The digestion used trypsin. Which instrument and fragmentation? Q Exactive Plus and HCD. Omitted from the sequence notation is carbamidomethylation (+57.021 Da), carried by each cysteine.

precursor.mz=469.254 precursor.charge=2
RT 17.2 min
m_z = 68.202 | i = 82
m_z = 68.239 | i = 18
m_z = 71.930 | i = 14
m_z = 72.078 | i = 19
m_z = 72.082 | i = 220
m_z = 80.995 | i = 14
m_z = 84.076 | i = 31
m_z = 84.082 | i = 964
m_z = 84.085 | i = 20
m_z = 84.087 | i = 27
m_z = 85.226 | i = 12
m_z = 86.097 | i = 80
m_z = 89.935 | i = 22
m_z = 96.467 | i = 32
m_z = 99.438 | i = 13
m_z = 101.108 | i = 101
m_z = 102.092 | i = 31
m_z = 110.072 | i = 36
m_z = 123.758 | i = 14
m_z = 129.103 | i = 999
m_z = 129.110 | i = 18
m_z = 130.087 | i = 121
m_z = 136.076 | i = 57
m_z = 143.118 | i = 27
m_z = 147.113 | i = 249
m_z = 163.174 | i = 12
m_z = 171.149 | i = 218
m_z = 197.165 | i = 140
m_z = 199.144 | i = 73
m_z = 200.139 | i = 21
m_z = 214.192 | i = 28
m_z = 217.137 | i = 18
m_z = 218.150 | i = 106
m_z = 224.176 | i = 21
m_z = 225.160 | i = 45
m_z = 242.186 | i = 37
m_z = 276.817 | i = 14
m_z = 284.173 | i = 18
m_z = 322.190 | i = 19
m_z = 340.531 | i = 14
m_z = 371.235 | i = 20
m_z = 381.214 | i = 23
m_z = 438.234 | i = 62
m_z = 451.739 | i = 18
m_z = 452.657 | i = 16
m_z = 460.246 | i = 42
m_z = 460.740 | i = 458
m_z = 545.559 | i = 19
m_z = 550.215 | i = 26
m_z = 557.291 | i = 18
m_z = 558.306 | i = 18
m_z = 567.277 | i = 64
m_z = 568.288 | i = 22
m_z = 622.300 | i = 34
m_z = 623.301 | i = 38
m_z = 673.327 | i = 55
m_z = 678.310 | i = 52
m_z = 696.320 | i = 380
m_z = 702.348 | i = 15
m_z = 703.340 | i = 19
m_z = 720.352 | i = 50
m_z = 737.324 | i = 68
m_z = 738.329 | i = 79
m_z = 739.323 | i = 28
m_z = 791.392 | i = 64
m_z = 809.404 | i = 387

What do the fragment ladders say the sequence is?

Precursor: m/z 469.254; charge: 2+; neutral mass: 936.493 Da.

y series (read from the C-terminus; start 19.018, water plus a proton):
y1 147.113: +128.095 = K
y2 218.150: +71.037 = A
y3 381.214: +163.064 = Y
y4 438.234: +57.020 = G
y5 567.277: +129.043 = E
y6 696.320: +129.043 = E
y7 809.404: +113.084 = L/I
Delta (MH+ - last y): 128.10 = K

b ions in order from the N-terminus, measured from a proton (1.007):
b2 242.186: +241.179 = possibly K + L/I
b ion 557.291: +315.105 = possibly E + W
b ion 720.352: +163.061 = Y
b ion 791.392: +71.040 = A
Subtract the last b ion from the whole peptide (MH+, less water): 128.10 = K

KIEEGYAK is the matched peptide, and its calculated mass is 936.492 Da. The masses do not tell L from I, so that choice is not read from the ladders.

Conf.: 99%
Marked peaks: immonium K-NH3 84.082, immonium L/I 86.097, a1 101.108, y1-H2O 129.103, y1-NH3 130.087, immonium Y 136.076, y1 147.113, y2-H2O 200.139, a2 214.192, y2 218.150, b2-H2O 224.176, b2-NH3 225.160, b2 242.186, y3 381.214, y4 438.234, prec-H2O(2+) 460.246, prec-NH3(2+) 460.740, b5 557.291, y5 567.277, y6-H2O 678.310, y6 696.320, b6-H2O 702.348, b6 720.352, b7 791.392, y7 809.404